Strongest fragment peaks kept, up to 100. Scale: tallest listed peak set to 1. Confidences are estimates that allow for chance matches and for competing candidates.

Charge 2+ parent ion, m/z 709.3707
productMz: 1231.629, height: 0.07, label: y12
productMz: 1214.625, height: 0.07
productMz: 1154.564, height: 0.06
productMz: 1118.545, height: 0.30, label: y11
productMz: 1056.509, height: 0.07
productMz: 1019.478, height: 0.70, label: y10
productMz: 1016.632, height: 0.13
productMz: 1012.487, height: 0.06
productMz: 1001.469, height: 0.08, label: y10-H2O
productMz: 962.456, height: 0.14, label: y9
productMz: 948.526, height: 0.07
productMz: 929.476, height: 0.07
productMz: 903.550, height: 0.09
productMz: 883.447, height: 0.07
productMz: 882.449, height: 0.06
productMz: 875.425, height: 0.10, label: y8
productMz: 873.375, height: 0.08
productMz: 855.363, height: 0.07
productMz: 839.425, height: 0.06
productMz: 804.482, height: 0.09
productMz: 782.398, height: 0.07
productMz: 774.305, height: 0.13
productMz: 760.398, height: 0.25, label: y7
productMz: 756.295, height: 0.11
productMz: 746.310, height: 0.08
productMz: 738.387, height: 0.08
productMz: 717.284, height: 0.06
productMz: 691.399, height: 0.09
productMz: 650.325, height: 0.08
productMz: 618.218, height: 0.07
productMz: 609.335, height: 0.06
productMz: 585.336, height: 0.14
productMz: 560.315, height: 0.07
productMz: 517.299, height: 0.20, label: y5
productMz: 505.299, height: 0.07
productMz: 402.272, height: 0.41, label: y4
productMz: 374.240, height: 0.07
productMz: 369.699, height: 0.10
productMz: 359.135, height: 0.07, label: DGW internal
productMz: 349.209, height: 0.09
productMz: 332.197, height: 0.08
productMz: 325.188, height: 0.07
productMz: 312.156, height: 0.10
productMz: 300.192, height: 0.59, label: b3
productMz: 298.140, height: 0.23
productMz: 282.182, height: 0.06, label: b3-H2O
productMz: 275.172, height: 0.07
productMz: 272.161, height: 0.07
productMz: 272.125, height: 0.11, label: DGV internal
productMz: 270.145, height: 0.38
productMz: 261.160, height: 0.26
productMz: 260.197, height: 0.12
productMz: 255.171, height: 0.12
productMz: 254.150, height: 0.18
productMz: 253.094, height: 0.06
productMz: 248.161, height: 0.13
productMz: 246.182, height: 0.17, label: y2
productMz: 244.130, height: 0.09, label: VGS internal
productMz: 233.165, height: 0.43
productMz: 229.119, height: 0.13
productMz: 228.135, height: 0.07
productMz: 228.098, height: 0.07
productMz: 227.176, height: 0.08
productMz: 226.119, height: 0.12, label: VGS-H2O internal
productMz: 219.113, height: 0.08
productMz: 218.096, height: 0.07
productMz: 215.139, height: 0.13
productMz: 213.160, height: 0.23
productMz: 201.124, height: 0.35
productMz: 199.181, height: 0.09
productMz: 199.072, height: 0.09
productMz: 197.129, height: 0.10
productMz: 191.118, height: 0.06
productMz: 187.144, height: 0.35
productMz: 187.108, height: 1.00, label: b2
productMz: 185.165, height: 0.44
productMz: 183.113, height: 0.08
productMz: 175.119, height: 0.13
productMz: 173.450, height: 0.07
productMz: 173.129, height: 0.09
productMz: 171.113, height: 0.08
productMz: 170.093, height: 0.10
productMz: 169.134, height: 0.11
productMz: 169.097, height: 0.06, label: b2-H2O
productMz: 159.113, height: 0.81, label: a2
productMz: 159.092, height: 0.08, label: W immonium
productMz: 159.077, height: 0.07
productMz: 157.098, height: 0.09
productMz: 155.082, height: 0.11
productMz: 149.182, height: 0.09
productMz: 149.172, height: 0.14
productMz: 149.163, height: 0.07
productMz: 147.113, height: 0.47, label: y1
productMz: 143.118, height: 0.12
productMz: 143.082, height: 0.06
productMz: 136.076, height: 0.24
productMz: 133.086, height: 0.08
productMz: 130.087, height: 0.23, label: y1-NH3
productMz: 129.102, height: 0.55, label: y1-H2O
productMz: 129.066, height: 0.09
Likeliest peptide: SVIVGSDGWDGVVK (confidence 0.99)
PTMs: none
Calculated mass: 1416.7249 Da
Error: +1.4 ppm
Matched intensity: 43%
Cleavages seen: 10 of 13
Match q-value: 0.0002
Precursor neutral mass: 1416.727 Da
Probably mixed in: GTILFGAHDHEFIQTVANR (3+), giving b2 159.077, y1 175.119, b3 272.161, y5 560.315, y8 948.526, y10 1214.625

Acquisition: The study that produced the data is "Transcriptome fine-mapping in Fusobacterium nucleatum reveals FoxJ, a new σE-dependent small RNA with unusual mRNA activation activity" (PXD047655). The specimen is from Fusobacterium nucleatum subsp. nucleatum ATCC 23726. Conditions of this sample: strain: ATCC 23726; material: cells; genome: NZ_CP028109.1. Digestion of the proteins employed trypsin. Instrument: Orbitrap Fusion; fragmentation: HCD.